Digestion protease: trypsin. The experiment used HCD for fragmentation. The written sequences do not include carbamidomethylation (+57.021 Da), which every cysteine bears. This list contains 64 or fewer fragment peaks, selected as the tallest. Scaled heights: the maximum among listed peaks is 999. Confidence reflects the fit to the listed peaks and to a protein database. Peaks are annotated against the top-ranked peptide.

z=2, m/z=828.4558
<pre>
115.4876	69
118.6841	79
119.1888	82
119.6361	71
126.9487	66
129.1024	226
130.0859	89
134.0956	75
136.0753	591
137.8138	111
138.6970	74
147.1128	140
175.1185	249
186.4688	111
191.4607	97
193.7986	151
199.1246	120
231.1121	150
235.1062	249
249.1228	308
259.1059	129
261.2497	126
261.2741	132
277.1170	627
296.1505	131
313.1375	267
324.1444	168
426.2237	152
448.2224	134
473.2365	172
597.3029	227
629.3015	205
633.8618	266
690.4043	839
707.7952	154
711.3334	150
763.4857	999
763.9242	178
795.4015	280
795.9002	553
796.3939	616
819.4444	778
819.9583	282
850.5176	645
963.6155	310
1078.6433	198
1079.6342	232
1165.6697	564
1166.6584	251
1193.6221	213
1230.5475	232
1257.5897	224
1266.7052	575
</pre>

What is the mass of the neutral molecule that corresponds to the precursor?
1654.897 Da = 2 × (m/z − 1.00728).

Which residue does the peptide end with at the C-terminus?
Arginine, written R.

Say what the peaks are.
- 763.4857: y6
- 690.4043: y12^2
- 819.4444: p-H2O^2
- 850.5176: y7
- 277.1170: b2
- 1266.7052: y11
- 1165.6697: y10
- 963.6155: y8
- 249.1228: a2
- 819.9583: p-NH3^2
- 633.8618: y11^2
- 175.1185: y1
- 1078.6433: y9
- 763.9242: y13^2
- 473.2365: b4-H2O
- 259.1059: b2-H2O

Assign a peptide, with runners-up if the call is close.
- EFLTSDLSPHLLKR (confident)

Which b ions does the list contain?
b2.

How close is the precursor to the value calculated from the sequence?
The theoretical value, m/z 828.4594, yields a relative error of -4.4 ppm.

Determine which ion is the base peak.
m/z 763.4857 corresponds to y6, i.e. the last 6 residues (PHLLKR), charge 1+.